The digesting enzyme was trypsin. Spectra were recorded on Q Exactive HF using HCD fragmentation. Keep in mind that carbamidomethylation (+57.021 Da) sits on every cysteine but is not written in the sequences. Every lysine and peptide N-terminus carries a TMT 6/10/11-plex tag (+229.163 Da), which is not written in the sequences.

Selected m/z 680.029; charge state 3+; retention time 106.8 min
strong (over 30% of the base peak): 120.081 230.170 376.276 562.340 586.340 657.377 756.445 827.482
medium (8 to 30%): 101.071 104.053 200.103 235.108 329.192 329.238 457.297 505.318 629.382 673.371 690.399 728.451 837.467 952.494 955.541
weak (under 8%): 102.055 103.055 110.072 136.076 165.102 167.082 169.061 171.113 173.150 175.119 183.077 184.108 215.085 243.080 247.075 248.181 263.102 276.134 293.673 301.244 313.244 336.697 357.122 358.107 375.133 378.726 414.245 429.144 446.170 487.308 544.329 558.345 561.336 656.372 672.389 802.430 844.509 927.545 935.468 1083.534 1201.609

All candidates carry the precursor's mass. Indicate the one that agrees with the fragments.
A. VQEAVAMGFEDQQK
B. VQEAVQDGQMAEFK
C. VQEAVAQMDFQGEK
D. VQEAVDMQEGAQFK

Candidate C. b and y ions that find a matching peak: 7 for A, 6 for B, 15 for C and 6 for D.

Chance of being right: 99%
Ions assigned: 657.377 (b4) | 562.340 (y3) | 756.445 (b5) | 586.340 (b3) | 120.081 (imm(F)) | 376.276 (y1) | 230.170 (tag ion) | 827.482 (b6) | 690.399 (y4) | 200.103 (AQ internal) | 955.541 (b7) | 673.371 (y4-NH3) | 457.297 (b2) | 329.238 (b1) | 505.318 (y2) | 101.071 (imm(Q)) | 837.467 (y5) | 728.451 (a5) | 952.494 (y6) | 235.108 (DF-CO internal) | 629.382 (a4) | 104.053 (imm(M)) | 1201.609 (b9) | 558.345 (a3) | 247.075 (MD internal) | 336.697 (y4-H2O++) | 301.244 (a1) | 672.389 (y4-H2O) | 1083.534 (y7) | 276.134 (FQ internal) | 375.133 (QMD internal) | 487.308 (y2-H2O) | 102.055 (imm(E)) | 171.113 (AV internal) | 927.545 (a7) | 446.170 (AQMD internal) | 544.329 (y3-H2O) | 263.102 (DF internal) | 935.468 (y6-NH3)